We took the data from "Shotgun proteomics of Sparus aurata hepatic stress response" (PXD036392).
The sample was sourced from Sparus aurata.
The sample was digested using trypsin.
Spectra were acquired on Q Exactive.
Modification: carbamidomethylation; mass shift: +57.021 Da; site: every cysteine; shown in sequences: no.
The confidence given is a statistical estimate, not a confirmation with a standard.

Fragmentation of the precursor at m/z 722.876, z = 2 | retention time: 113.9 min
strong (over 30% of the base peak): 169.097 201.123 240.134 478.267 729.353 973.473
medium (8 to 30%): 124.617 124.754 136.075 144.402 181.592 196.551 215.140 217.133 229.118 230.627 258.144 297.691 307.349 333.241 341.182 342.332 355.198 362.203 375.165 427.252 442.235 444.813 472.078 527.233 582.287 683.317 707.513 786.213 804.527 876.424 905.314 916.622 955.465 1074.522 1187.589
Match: VSALTPFFGYAGSK
Certainty: 99%
Molecular formula: C69H101N15O19
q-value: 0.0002
From protein: long-chain-fatty-acid--CoA ligase (SLC27A6, A0A671W167)
Organism: Sparus aurata
Observed mass: 1443.737 Da
Order not shown by the fragments: V1-A3, G9-Y10, A11-K14
Fragment ions: 362.203 is y4 | 582.287 is y6 | 729.353 is y7 | 876.424 is y8 | 973.473 is y9 | 1074.522 is y10 | 258.144 is b3 | 955.465 is y9-18 | 169.097 is b2-18 | 240.134 is b3-18 | 215.140 is internal-LT | 683.317 is internal-PFFGYA | 136.075 is imm. Y